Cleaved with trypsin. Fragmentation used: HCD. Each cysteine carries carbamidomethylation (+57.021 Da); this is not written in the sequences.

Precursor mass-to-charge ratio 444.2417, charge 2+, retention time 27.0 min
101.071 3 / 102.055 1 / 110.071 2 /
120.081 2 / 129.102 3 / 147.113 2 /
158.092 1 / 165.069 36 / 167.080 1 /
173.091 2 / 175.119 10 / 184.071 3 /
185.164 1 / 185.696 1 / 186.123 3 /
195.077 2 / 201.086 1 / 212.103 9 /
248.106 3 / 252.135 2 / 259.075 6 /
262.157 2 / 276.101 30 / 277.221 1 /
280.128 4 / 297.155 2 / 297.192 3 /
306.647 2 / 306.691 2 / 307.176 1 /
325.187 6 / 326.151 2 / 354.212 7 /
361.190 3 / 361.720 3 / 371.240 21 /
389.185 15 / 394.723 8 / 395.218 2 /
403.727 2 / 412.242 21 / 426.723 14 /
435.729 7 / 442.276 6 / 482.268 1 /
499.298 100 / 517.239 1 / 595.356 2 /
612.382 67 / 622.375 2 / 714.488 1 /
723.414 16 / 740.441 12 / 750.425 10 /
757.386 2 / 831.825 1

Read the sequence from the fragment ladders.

The precursor sits at m/z 444.2417 with charge 2+, so the neutral mass is 886.469 Da.

y ladder from the C-terminus, baseline water + proton = 19.018:
y1 175.119: +156.101 = R
y3 371.240: +196.121 = possibly P + V
y4 442.276: +71.036 = A
y5 499.298: +57.022 = G
y6 612.382: +113.084 = L/I
y7 740.441: +128.059 = Q
Gap from the last y ion to MH+: 147.04 = M(+15.99)

b ladder from the N-terminus, baseline proton = 1.007:
b2 276.101: +275.094 = possibly M(+15.99) + Q
b3 389.185: +113.084 = L/I
b? 517.239: +128.054 = possibly Q, or A + G
Beyond the last b ion, up to the whole peptide (MH+, less water): 352.23 = a stretch that the mass alone does not identify

Reading, N- to C-terminus: M[+15.9949]QLGA[gap 196.121]R (unresolved stretches are given as masses). Read L as L or I.

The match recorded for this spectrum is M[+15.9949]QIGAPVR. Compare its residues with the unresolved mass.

PV weighs 196.121, for the gap of 196.121.
The whole peptide comes to 886.469 Da, against 886.469 measured.

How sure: secure
Ion assignments: [(175.119, "y1"), (371.240, "y3"), (442.276, "y4"), (499.298, "y5"), (612.382, "y6"), (306.691, "y6^2"), (740.441, "y7"), (276.101, "b2"), (389.185, "b3"), (517.239, "b5"), (158.092, "y1-17"), (354.212, "y3-17"), (482.268, "y5-17"), (595.356, "y6-17"), (723.414, "y7-17"), (212.103, "b2-64"), (259.075, "b2-17"), (325.187, "b3-64"), (248.106, "a2"), (361.190, "a3"), (412.242, "parent-64^2"), (435.729, "parent-17^2"), (101.071, "immonium Q")]